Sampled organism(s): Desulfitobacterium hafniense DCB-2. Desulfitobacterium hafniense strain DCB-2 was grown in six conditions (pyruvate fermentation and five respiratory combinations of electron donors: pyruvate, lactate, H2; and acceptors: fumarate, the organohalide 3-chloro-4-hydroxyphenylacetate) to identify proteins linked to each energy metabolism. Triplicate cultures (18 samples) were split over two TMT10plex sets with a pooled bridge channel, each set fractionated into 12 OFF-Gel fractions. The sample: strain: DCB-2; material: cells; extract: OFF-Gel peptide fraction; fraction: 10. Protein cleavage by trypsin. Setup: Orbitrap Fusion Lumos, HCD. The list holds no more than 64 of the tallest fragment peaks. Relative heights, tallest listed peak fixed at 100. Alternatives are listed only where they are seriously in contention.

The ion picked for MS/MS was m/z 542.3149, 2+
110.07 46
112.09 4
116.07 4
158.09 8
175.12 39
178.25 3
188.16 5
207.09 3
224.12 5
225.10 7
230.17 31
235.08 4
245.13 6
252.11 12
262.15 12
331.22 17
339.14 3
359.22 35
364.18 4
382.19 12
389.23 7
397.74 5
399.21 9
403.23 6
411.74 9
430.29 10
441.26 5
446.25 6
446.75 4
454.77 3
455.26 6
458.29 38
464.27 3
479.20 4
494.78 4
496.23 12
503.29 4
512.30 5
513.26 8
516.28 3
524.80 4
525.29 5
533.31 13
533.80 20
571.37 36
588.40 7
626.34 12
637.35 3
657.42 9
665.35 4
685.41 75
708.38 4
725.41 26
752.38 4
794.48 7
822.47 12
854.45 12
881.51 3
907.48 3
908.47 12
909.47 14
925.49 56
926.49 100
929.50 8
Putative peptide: [TMT6plex]-EVINHSR
Confidence: confident, 99%
Alternatives: none found
Mods: a TMT 6/10/11-plex tag on the N-terminus
Molecular formula: C43[13C]4H79N14[15N]O14
Share of listed intensity explained: 66%
Backbone bonds with an ion: 6 of 6
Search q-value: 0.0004
Protein: Trigger factor domain protein (Dhaf_0732, B8FW10)
Location: 127-133
Taxon: Desulfitobacterium hafniense
Cleavage: one end was not made by the enzyme
Ions assigned: 110.07 = Imm-H, 112.09 = Imm-R-NH3, 158.09 = y1-NH3, 175.12 = y1, 207.09 = int(HS-H2O), 224.12 = int(NH-CO), 225.10 = int(HS), 230.17 = whole tag, 245.13 = y2-NH3, 252.11 = int(NH), 262.15 = y2, 331.22 = a1, 339.14 = int(NHS), 359.22 = b1, 382.19 = y3-NH3, 399.21 = y3, 403.23 = b5-NH3(2+), 411.74 = b5(2+), 430.29 = a2, 446.25 = b6-H2O(2+), 446.75 = b6-NH3(2+), 455.26 = b6(2+), 458.29 = b2, 464.27 = int(VINH), 496.23 = y4-NH3, 513.26 = y4, 533.31 = prec-H2O(2+), 533.80 = prec-NH3(2+), 571.37 = b3, 626.34 = y5, 657.42 = a4, 685.41 = b4, 708.38 = y6-NH3, 725.41 = y6, 794.48 = a5, 822.47 = b5